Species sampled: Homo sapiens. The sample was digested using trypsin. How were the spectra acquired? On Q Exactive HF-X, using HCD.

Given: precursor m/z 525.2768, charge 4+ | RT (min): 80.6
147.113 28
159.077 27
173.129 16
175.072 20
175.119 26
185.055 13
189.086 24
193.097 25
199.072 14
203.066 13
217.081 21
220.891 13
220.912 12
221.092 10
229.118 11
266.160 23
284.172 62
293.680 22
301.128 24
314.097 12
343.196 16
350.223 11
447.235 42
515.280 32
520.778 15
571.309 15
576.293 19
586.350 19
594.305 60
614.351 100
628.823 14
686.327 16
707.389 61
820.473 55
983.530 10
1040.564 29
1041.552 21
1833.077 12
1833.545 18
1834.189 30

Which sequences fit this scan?
ASIKDVLDSEGYLLFYHK
ID confidence: confident, 99%

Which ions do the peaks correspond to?
  147.11 y1
  159.08 b2
  175.07 internal DS-CO
  185.06 internal DS-H2O
  189.09 internal SE-CO
  193.10 internal GY-CO
  199.07 internal SE-H2O
  203.07 internal DS
  217.08 internal SE
  221.09 internal GY
  229.12 internal LD
  266.16 y2-H2O
  284.17 y2
  301.13 internal YH
  343.20 internal KDV
  447.24 y3
  515.28 b5
  520.78 y8^2
  576.29 y9-H2O^2
  594.31 y4
  614.35 b6
  628.82 y10^2
  686.33 y11^2
  707.39 y5
  820.47 y6
  983.53 y7
  1040.56 y8

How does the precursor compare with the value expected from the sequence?
Calculation gives m/z 525.2768, hence an error of -0.1 ppm.

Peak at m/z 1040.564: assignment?
The peak at m/z 1040.564 is assigned to y8, which represents the last 8 residues (GYLLFYHK), charge 1+.